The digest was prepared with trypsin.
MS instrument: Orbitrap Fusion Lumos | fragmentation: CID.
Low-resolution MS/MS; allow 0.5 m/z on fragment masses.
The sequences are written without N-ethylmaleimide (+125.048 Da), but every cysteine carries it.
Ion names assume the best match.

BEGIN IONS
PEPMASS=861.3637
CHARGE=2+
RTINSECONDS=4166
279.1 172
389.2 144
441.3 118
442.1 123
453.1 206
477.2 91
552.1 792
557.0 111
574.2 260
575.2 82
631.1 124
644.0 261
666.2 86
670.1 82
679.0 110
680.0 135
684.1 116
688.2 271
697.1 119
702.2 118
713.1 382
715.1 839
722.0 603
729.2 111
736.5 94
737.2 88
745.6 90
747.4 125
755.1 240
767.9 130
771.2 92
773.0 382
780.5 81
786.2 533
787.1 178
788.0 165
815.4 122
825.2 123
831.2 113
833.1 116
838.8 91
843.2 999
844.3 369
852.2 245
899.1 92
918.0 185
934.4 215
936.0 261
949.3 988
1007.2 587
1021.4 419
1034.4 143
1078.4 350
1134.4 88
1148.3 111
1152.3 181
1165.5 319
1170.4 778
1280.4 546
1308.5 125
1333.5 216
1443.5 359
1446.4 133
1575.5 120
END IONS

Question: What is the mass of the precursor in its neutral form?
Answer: M = (m/z − 1.00728) × 2 = 1720.713 Da.

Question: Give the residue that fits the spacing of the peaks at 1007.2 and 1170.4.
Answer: The gap equals 163.2 and corresponds to tyrosine (Y), which has a residue mass of 163.1.

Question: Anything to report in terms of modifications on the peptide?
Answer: Negative.

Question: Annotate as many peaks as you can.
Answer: [(389.2, "y(3) +IEK"), (552.1, "y(4) +Y"), (715.1, "y(5) +Y"), (786.2, "y(6) +A"), (949.3, "y(7) +Y"), (1078.4, "y(8) +E"), (1165.5, "y(9) +S"), (1280.4, "y(10) +D"), (1443.5, "y(11) +Y"), (722.0, "y(11)^2"), (279.1, "b(2) +DY"), (442.1, "b(3) +Y"), (557.0, "b(4) +D"), (644.0, "b(5) +S"), (773.0, "b(6) +E"), (936.0, "b(7) +Y"), (1007.2, "b(8) +A"), (1170.4, "b(9) +Y"), (1333.5, "b(10) +Y"), (1446.4, "b(11) +I"), (1575.5, "b(12) +E"), (697.1, "y(5)-18"), (1148.3, "y(9)-17"), (755.1, "b(6)-18"), (1152.3, "b(9)-18"), (852.2, "precursor-18^2"), (787.1, "y(6) iso1")]

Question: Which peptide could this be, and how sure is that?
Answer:
1. DYYDSEYAYYIEK (0.99)

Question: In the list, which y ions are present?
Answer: y3, y4, y5, y6, y7, y8, y9, y10 and y11.

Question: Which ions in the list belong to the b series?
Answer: b2, b3, b4, b5, b6, b7, b8, b9, b10, b11 and b12.

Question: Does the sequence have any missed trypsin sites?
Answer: Count: 0.